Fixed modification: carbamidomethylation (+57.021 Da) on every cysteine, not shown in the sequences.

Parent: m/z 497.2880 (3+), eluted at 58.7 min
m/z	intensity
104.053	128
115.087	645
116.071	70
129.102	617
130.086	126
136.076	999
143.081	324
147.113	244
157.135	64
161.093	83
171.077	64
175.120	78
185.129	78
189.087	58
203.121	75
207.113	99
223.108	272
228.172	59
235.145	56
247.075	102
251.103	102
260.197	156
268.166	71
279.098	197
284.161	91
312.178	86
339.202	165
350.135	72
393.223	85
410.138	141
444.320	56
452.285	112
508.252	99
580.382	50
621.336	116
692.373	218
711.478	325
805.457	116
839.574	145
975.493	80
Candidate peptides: {"AAYDMVKPAVAIIK": "probable, 85%"}
Modifications: none; Bonds covered: 6 of 13; Order taken from the database: Y3-V6, P8-V10, A11-I12
Matched peaks: y1 147.113; y2 260.197; y4 444.320; y7 711.478; y8 839.574; b2 143.081; y1-H2O 129.102; y1-NH3 130.086; a2 115.087; internal-AI-CO 157.135; internal-AI 185.129; internal-VK 228.172; internal-DM 247.075; internal-YD-CO 251.103; internal-PAV 268.166; internal-YD 279.098; internal-PAVA 339.202; internal-AYD 350.135; internal-YDM 410.138; internal-PAVAI 452.285; imm(M) 104.053; imm(Y) 136.076

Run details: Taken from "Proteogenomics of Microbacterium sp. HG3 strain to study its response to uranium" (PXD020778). The sample material stems from Microbacterium sp. Sample details: strain: HG3. The proteins underwent trypsin digestion. Instrument used: Q Exactive HF.